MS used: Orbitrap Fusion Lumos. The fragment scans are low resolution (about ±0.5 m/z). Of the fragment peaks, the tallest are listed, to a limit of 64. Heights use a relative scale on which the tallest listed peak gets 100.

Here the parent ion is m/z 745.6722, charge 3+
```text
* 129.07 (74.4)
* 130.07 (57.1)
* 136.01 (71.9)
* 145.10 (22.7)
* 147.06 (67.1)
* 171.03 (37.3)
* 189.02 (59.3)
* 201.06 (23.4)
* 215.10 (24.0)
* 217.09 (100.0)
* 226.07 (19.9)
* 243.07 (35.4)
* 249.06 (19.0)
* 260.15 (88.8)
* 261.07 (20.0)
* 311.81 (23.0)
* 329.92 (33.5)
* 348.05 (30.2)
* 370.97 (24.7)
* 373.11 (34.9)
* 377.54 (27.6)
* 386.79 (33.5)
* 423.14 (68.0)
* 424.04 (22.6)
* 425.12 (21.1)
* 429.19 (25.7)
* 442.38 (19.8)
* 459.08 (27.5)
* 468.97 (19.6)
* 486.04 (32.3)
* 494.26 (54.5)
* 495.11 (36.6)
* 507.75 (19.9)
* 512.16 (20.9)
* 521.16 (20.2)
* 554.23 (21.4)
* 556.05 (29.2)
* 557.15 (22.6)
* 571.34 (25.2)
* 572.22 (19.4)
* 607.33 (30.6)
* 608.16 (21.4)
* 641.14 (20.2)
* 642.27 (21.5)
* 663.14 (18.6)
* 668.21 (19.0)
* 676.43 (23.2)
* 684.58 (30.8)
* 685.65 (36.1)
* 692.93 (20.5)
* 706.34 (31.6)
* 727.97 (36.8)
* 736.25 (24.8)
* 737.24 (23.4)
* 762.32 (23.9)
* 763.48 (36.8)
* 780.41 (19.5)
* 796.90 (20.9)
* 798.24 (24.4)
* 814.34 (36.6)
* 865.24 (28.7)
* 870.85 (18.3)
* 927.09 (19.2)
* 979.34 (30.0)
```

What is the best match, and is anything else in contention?
TDLEM[Oxidation]QIES[Phospho]LNEELAYLK [0.95]; else T[Phospho]DLEM[Oxidation]QIESLNEELAYLK [0.05]
The site of the modification is ambiguous.

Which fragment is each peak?
129.07	y1-H2O
136.01	Y immonium
147.06	y1
189.02	a2
217.09	b2
260.15	y2
423.14	y3
424.04	y3 M+1
459.08	b4
494.26	y4
607.33	y5
685.65	b11++
736.25	y6
979.34	y8 or b16-H2O++

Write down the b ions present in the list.
b2, b4 and b11.

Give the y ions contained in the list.
y1, y2, y3, y4, y5 and y6.

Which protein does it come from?
Keratin, type I cytoskeletal 13 (Krt13, P08730), residues 215 to 232.